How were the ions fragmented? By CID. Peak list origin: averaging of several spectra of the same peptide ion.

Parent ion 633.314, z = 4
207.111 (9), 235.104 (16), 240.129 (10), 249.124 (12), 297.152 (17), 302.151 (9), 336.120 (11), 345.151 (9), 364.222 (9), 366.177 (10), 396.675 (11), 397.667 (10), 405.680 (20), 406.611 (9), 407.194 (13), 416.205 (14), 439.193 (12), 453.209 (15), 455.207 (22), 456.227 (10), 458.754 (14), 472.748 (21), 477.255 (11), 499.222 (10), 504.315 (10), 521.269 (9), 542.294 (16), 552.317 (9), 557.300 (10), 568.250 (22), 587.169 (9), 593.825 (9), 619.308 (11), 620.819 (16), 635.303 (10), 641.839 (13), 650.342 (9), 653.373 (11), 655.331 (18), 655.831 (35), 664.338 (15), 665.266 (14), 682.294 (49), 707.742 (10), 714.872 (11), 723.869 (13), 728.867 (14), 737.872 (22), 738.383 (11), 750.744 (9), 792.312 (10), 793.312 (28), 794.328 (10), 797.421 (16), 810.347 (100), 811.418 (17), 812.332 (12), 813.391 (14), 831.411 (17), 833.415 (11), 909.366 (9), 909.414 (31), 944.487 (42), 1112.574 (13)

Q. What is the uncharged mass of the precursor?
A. The m/z less the proton mass (1.00728), all multiplied by 4, is 2529.227 Da.

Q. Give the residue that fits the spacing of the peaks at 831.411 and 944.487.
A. A gap of 113.076 fits leucine or isoleucine (L/I), residue mass 113.084.

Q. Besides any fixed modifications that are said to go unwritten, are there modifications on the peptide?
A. No modification to report.

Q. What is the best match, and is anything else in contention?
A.
1. FSQAFHLLPAAGSFFVQNDMFR - 99%

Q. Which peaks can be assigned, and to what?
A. 207.111 is a2, 235.104 is b2, 240.129 is internal-PAA, 297.152 is internal-PAAG, 345.151 is b3-H2O, 396.675 is y6-H2O²⁺, 405.680 is y6²⁺, 407.194 is b7-H2O²⁺, 416.205 is b7²⁺, 439.193 is internal-GSFF, 455.207 is y7²⁺, 472.748 is b8²⁺, 521.269 is b9²⁺, 568.250 is y4, 620.819 is b12²⁺, 655.331 is b13-H2O²⁺, 655.831 is b13-NH3²⁺, 664.338 is b13²⁺, 665.266 is y5-NH3, 682.294 is y5, 728.867 is b14-H2O²⁺, 737.872 is b14²⁺, 738.383 is b14²⁺+i, 793.312 is y6-NH3, 794.328 is y6-NH3+i, 810.347 is y6, 811.418 is b15²⁺, 813.391 is b7-H2O, 831.411 is b7, 909.414 is y7, 944.487 is b8, 1112.574 is b10